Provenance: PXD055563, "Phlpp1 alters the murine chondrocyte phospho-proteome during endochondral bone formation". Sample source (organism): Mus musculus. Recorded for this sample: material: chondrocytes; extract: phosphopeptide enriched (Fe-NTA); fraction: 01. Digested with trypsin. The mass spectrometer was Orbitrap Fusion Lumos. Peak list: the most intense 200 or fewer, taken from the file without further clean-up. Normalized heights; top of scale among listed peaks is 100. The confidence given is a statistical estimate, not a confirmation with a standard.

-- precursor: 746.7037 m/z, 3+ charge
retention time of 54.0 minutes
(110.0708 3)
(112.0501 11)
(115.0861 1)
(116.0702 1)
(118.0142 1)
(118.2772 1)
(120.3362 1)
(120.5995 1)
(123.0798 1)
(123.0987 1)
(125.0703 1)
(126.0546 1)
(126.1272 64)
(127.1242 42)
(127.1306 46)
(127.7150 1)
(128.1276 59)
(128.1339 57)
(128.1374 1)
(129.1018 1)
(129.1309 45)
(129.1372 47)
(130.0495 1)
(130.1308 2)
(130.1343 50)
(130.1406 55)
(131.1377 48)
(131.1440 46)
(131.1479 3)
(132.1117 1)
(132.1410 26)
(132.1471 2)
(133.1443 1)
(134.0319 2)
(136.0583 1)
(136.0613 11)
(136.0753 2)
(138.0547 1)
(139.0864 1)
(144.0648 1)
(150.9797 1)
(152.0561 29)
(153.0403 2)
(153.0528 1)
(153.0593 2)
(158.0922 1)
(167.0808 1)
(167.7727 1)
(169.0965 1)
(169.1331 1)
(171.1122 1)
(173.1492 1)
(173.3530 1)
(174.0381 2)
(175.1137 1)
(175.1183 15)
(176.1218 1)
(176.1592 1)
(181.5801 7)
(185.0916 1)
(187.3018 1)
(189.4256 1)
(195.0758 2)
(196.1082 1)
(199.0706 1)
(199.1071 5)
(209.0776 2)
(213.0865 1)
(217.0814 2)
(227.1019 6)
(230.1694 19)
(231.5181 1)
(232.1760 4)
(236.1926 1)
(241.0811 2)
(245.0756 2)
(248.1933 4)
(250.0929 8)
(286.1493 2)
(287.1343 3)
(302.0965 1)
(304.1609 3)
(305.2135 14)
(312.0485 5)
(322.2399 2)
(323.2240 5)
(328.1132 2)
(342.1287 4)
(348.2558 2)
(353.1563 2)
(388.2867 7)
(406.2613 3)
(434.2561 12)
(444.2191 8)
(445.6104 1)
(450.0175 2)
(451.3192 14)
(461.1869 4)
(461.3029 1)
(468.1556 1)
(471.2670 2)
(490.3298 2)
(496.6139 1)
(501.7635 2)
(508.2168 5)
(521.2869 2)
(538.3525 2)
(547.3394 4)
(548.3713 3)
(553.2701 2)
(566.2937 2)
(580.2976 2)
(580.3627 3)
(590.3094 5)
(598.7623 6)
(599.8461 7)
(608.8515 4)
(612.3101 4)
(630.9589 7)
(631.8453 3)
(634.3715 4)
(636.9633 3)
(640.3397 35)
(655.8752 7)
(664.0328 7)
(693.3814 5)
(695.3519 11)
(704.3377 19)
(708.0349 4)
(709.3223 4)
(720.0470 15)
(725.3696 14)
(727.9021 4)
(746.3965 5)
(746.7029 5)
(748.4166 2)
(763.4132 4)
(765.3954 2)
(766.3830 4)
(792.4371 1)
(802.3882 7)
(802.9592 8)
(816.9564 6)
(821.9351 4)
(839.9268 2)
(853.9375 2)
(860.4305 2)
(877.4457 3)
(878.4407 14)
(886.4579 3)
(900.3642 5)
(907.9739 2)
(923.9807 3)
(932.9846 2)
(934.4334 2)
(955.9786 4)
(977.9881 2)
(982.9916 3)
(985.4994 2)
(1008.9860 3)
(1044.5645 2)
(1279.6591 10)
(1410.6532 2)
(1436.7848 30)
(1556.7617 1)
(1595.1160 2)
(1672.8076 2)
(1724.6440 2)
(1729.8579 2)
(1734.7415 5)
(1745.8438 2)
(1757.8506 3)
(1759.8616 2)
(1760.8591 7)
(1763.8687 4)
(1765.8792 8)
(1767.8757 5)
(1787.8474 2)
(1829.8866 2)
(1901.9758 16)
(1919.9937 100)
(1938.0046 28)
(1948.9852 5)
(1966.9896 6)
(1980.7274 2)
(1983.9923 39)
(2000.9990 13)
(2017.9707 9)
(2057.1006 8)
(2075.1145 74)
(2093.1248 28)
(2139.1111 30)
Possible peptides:
* (tmtpro)-ELSEDK(tmtpro)GS(ph)PVGM(ox)ER 90%
Modified residues: a TMTpro tag on the N-terminus, a TMTpro tag on K6, phosphorylation on S8 and oxidation on M12
Formula: C78[13C]14H155N20[15N]4O35PS
Monoisotopic mass: 2237.0896 Da
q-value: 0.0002
Protein: Histone acetyltransferase KAT6B (Kat6b, Q8BRB7)
Protein positions: 1098-1111
Species: Mus musculus
Order taken from the database: G7-S8, P9-V10, G11-M12
What each peak is: y1 (175.1183), y2 (304.1609), y4 (508.2168), y6 (704.3377), b1 (434.2561), b2 (547.3394), b3 (634.3715), b4 (763.4132), b5 (878.4407), b6 2+ (655.8752), y1-NH3 (158.0922), y2-H2O (286.1493), y2-NH3 (287.1343), y4-CH4SO (444.2191), y6-CH4SO (640.3397), y9-H3PO4 2+ (631.8453), y13-H3PO4 2+ (853.9375), b5-H2O (860.4305), b8-H3PO4 (1436.7848), b10-H3PO4 2+ (816.9564), a1 (406.2613), precursor-CH4SO 3+ (725.3696), precursor 3+ (746.7029), intact tag (305.2135), reporter ion (126.1272), reporter ion (127.1242), reporter ion (127.1306), reporter ion (128.1276), reporter ion (128.1339), reporter ion (128.1374), reporter ion (129.1309), reporter ion (129.1372), reporter ion (130.1308), reporter ion (130.1343), reporter ion (130.1406), reporter ion (131.1377), reporter ion (131.1440), reporter ion (131.1479), reporter ion (132.1410), reporter ion (132.1471), reporter ion (133.1443), y1 iso1 (176.1218)